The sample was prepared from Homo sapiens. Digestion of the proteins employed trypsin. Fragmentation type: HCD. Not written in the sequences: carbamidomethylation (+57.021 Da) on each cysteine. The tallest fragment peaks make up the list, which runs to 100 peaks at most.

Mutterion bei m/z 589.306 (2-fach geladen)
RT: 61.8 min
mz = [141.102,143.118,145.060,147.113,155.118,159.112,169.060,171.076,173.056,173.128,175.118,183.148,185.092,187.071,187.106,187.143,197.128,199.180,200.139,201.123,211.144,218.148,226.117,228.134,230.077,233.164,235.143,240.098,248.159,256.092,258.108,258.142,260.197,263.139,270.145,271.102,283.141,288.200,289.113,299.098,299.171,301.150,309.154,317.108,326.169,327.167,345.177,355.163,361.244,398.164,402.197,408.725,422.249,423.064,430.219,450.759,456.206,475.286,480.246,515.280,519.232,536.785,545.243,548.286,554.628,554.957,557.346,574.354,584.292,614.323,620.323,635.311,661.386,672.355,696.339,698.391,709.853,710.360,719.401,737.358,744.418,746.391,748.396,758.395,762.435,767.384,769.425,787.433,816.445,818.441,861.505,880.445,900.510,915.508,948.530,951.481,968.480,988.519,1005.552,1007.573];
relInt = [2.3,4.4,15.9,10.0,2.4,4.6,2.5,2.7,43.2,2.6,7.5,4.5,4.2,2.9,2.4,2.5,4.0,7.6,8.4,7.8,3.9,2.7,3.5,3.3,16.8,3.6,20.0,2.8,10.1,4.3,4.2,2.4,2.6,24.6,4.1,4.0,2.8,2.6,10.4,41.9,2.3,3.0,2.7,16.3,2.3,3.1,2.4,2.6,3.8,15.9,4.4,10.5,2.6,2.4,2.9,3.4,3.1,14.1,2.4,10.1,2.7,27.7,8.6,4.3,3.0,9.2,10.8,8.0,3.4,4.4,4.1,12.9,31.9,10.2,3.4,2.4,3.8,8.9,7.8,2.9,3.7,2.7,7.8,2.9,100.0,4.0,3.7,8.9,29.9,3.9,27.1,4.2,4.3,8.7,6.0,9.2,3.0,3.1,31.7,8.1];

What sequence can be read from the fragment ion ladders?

With a charge of 2+, the precursor at m/z 589.306 amounts to 1176.597 Da as a neutral molecule.

y series, read from the C-terminus, beginning at water plus a proton (19.018):
y1 147.113: +128.095 = K
y2 248.159: +101.046 = T
y3 361.244: +113.085 = L/I
y4 475.286: +114.042 = N
y5 574.354: +99.068 = V
y6 661.386: +87.032 = S
y7 762.435: +101.049 = T
y8 861.505: +99.070 = V
y9 948.530: +87.025 = S
y10 1005.552: +57.022 = G
End of the y ladder to MH+: 172.05 = perhaps D + G (order unknown)

b ladder as read from the N-terminus, with a proton (1.007) as the base:
b 173.056: +172.049 = perhaps D + G (order unknown)
b 230.077: +57.021 = G
b 317.108: +87.031 = S

That gives <172.049>GSVTSVNLTK; these steps do not settle the rest. Leu and Ile weigh the same, so both are written L.

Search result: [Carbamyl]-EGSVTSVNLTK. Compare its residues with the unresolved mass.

[Carbamyl]-E accounts for the 172.049 gap (calc. 172.048).
Calculated mass 1176.599 Da; observed 1176.597 Da.

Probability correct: 99%
Peak assignments: {"y_1": 147.113, "y_2": 248.159, "y_3": 361.244, "y_4": 475.286, "y_5": 574.354, "y_6": 661.386, "y_7": 762.435, "y_8": 861.505, "y_9": 948.530, "y_10": 1005.552, "b_1": 173.056, "b_2": 230.077, "b_3": 317.108, "y_7-18": 744.418, "y_8-18^2": 422.249, "y_10-17": 988.519, "b_3-18": 299.098, "b_4-18": 398.164, "a_1": 145.060, "a_3": 289.113, "SV-28 internal": 159.112, "VT-28 internal": 173.128, "SV internal": 187.106, "NL-28 internal": 200.139, "VT internal": 201.123, "NL internal": 228.134, "SVN-18 internal": 283.141, "SVN internal": 301.150, "GSVT internal": 345.177, "TSVN internal": 402.197}